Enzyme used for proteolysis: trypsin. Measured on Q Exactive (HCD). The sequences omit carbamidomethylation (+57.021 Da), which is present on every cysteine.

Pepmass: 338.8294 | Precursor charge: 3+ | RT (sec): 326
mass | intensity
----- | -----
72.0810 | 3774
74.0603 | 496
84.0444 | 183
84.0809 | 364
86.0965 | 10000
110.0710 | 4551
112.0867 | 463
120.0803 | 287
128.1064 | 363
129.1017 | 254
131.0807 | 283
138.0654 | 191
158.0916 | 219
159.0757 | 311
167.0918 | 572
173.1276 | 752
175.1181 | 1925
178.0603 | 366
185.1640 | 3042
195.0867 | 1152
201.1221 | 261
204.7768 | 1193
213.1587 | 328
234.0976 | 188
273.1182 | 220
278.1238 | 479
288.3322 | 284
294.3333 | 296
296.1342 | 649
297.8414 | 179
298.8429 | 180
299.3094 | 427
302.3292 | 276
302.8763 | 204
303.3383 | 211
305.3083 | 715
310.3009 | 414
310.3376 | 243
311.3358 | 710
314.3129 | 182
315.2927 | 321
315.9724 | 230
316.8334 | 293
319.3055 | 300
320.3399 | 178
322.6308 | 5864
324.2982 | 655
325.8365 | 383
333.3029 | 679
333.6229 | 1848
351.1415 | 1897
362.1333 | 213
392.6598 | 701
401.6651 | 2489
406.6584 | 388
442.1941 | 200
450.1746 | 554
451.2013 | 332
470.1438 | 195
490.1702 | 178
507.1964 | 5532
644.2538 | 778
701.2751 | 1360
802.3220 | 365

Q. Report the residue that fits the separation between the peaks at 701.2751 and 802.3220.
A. The gap comes to 101.0469. The residue that fits is threonine (T), residue mass 101.0477.

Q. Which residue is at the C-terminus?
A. Arginine, R.

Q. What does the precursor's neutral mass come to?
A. M = (m/z − 1.00728) × 3 = 1013.466 Da.

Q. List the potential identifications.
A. LVTGHGCDR
Probability: 99%
Next best: none

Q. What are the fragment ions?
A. 175.1181 y1; 450.1746 y3; 507.1964 y4; 644.2538 y5; 322.6308 y5(2+); 701.2751 y6; 351.1415 y6(2+); 802.3220 y7; 401.6651 y7(2+); 451.2013 y8(2+); 213.1587 b2; 158.0916 y1-NH3; 273.1182 y2-NH3; 490.1702 y4-NH3; 392.6598 y7-H2O(2+); 442.1941 y8-H2O(2+); 185.1640 a2; 131.0807 TG-CO internal; 159.0757 TG internal; 167.0918 GH-CO internal; 173.1276 VT-CO internal; 195.0867 GH internal; 201.1221 VT internal; 278.1238 TGH-H2O internal; 296.1342 TGH internal; 470.1438 HGCD internal; 72.0810 imm V; 74.0603 imm T; 86.0965 imm L/I; 110.0710 imm H; 112.0867 imm R-NH3

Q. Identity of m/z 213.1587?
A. The ion observed at m/z 213.1587 is b2. It represents the first 2 residues (LV), charge 1+.

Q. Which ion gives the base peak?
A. At m/z 86.0965: imm L/I, corresponding to the immonium ion of leucine or isoleucine.

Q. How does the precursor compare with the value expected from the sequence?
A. A theoretical m/z of 338.8310 puts the error at -4.8 ppm.